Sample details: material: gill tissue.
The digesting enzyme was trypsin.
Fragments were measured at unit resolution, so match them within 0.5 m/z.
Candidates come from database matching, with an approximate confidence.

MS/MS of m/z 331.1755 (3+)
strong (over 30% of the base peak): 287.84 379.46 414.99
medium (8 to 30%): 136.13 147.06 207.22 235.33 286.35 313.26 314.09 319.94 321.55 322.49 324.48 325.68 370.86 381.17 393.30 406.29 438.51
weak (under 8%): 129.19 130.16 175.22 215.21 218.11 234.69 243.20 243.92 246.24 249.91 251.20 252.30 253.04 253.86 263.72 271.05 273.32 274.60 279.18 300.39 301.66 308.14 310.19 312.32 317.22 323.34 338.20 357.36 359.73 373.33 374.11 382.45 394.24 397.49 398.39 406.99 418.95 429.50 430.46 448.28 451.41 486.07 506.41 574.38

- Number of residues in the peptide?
  The peptide is 8 residues long.

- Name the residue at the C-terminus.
  Arginine (R)

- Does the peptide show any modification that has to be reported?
  No, none to report.

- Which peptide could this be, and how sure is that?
  YANHLFAR (very high)

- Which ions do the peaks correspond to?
  175.22 y1+ | 246.24 y2+ | 393.30 y3+ | 506.41 y4+ | 322.49 y5++ | 379.46 y6++ | 414.99 y7++ | 207.22 a2+ | 235.33 b2+ or b4-NH3++ | 136.13 Imm-Y | 394.24 y3+ iso1

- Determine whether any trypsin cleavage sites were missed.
  None were missed.

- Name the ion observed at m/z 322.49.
  m/z 322.49 is y5++: the last 5 residues (HLFAR), charge 2+.

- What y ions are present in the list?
  y1, y2, y3, y4, y5, y6 and y7.